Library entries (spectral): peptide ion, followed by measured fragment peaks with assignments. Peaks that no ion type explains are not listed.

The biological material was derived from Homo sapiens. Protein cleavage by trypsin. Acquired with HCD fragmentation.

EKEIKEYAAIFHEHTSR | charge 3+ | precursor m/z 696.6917
(110.071,15)(Imm-H) (120.080,9)(Imm-F) (136.075,3)(Imm-Y)
(175.119,19)(y1) (240.134,35)(b2-18) (258.143,9)(b2)
(262.150,3)(y2) (285.133,3)(int FH) (353.216,3)(int KEI-18)
(363.196,9)(y3) (369.176,17)(b3-18) (371.229,4)(int KEI)
(383.683,28)(y6(2+)) (387.187,22)(b3) (448.713,2)(y7-17(2+))
(457.216,19)(y7(2+)) (482.258,13)(b4-18) (500.260,40)(y4)
(513.758,7)(y8(2+)) (523.269,2)(b9-17(2+)) (549.275,7)(y9(2+))
(584.793,8)(y10(2+)) (610.972,7)(y15(3+)) (611.295,4)(y5-18)
(629.300,38)(y5) (653.676,19)(y16(3+)) (666.329,15)(y11(2+))
(690.685,100)(parent-18(3+)) (721.381,4)(b12-18(2+)) (721.843,3)(y12-18(2+))
(730.376,3)(b12(2+)) (730.846,24)(y12(2+)) (766.356,40)(y6)
(785.878,3)(y13-18(2+)) (786.390,3)(b13-17(2+)) (794.896,40)(b13(2+))
(851.439,24)(y14(2+)) (907.446,4)(y15-17(2+)) (913.426,39)(y7)
(915.961,28)(y15(2+)) (1026.518,12)(y8) (1044.524,6)(b9-18)
(1062.541,11)(b9) (1097.535,8)(y9) (1098.542,9)(y9 iso1)
(1157.619,3)(b10-18) (1158.617,3)(b10-17) (1168.564,7)(y10)
(1305.672,4)(b11-17) (1322.689,4)(b11) (1331.655,3)(y11)
(1460.675,3)(y12)
Probability correct: 0.99